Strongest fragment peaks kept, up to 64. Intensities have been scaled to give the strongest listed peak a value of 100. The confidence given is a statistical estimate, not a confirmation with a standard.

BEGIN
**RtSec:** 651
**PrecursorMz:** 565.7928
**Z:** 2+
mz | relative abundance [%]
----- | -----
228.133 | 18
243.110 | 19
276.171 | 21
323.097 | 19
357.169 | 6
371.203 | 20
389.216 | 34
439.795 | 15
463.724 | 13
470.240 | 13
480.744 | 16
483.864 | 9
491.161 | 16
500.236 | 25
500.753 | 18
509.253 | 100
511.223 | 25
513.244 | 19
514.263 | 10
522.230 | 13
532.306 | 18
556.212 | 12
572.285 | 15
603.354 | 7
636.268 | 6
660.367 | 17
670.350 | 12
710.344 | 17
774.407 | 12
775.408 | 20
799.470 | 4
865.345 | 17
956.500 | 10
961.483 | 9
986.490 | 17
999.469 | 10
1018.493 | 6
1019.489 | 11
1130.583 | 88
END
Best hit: LGGENGAKEAGK
Match confidence: 99%
Mods: none; Calculated monoisotopic mass: 1129.5728 Da; Share of listed intensity explained: 50%; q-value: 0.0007; From protein: Ribosome-binding ATPase YchF (ychF, A0A0H3C709); Stretches of unproven order: K8-K12
Peaks accounted for:
228.13: b3
243.11: int NGA
371.20: int NGAK
480.74: y10 2+
509.25: y11 2+
511.22: b6-NH3
532.31: y5
603.35: y6
660.37: y7
710.34: b8-NH3
774.41: y8
999.47: y11-H2O
1130.58: parent

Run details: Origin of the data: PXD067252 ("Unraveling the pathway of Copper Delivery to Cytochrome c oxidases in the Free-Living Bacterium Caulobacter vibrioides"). The sample analysed here came from Caulobacter vibrioides NA1000. Sample details: strain: NA1000; material: whole cells. The enzyme used for digestion was trypsin. Run on timsTOF Pro.